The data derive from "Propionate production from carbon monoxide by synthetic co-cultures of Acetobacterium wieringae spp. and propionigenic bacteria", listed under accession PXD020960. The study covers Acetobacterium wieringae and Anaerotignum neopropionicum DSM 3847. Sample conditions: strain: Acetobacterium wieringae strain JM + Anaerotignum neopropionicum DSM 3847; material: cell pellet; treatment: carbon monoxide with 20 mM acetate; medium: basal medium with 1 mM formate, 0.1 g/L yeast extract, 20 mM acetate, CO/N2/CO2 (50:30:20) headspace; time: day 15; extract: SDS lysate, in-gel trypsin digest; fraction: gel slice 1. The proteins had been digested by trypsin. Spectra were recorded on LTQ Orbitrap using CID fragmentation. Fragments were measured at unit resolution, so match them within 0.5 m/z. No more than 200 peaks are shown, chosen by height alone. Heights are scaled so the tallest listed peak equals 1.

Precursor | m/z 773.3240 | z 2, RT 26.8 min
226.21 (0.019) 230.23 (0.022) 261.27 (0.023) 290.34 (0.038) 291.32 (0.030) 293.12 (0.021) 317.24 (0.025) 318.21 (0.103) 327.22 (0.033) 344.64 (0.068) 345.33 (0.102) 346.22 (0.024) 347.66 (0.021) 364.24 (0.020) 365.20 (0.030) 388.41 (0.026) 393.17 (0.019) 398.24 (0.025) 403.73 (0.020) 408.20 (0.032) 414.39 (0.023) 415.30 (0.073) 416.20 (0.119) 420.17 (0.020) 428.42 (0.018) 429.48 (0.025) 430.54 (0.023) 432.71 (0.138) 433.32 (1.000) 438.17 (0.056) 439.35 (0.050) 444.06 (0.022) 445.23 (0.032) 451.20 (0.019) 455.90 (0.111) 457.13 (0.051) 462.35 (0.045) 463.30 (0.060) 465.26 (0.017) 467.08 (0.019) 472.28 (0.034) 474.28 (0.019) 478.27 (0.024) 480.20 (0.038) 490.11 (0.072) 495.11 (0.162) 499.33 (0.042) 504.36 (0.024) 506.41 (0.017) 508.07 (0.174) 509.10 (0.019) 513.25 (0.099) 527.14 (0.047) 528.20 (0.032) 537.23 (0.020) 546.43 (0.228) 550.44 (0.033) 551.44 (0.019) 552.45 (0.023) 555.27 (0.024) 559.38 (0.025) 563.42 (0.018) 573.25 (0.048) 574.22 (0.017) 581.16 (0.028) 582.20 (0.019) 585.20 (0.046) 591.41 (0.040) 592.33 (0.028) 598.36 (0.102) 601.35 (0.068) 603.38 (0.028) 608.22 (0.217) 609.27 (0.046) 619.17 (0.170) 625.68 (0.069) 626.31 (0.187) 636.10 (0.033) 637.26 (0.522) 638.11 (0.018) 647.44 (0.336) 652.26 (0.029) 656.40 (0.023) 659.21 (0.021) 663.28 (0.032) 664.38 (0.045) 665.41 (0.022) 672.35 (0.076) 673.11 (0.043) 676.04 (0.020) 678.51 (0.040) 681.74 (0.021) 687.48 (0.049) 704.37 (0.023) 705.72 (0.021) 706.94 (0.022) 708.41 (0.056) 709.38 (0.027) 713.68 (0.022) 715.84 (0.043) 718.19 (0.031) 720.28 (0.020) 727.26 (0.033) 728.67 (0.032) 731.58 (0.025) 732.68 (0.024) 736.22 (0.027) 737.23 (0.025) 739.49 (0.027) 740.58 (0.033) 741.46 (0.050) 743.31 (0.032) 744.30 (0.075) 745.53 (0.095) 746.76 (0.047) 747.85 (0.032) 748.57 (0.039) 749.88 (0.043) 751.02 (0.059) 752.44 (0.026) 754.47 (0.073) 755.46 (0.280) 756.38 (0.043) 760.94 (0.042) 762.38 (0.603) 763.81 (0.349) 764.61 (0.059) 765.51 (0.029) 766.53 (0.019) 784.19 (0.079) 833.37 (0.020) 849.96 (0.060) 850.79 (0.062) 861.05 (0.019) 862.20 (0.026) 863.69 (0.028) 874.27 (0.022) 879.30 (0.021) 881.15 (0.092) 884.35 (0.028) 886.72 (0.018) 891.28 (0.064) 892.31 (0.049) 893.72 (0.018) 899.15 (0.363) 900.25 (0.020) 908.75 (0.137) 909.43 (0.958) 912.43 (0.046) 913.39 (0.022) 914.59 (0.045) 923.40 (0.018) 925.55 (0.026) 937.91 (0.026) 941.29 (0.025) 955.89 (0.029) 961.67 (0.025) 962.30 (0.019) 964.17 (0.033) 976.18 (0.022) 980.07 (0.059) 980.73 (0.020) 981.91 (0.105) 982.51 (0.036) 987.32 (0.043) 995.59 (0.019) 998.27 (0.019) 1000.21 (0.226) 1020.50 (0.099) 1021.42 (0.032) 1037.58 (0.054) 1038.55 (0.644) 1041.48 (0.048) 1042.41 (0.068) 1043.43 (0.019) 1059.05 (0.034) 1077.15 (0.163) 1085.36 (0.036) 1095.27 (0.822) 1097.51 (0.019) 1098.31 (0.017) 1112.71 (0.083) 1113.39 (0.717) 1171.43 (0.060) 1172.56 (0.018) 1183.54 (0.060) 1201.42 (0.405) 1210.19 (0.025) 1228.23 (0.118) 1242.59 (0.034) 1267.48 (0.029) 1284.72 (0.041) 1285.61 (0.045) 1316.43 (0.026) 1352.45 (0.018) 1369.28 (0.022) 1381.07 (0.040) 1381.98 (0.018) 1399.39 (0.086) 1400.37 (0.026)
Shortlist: {"DGGDYEFDTIN[+0.9840]GNK": 0.95}
Modifications: deamidation on N11 | Chemical formula: C65H92N16O28 | Precursor mass error: +4.4 ppm | Explained intensity: 53% | Bond coverage: 10 of 13 | From protein: Copper amine oxidase-like N-terminal domain-containing protein (CLNEO_01590, A0A136WHZ4) | Measured neutral mass: 1544.633 Da | Order not fixed by the main ion series: D1-D4
What each peak is: y2 = 261.27, y3 = 318.21, b4 = 345.33, y4-NH3 = 416.20, y4 = 433.32, b5-H2O = 490.11, b5 = 508.07, b5 13C = 509.10, y5 = 546.43, b6-H2O = 619.17, b6 = 637.26, b6 13C = 638.11, y6 = 647.44, y7 = 762.38, b7 = 784.19, b8-H2O = 881.15, b8 = 899.15, b8 13C = 900.25, y8 = 909.43, b9 = 1000.21, y9-H2O = 1020.50, y9 = 1038.55, b10-H2O = 1095.27, b10 = 1113.39, y10-H2O = 1183.54, y10 = 1201.42, b11 = 1228.23, b12-H2O = 1267.48, b12 = 1285.61, b13 = 1399.39, b13 13C = 1400.37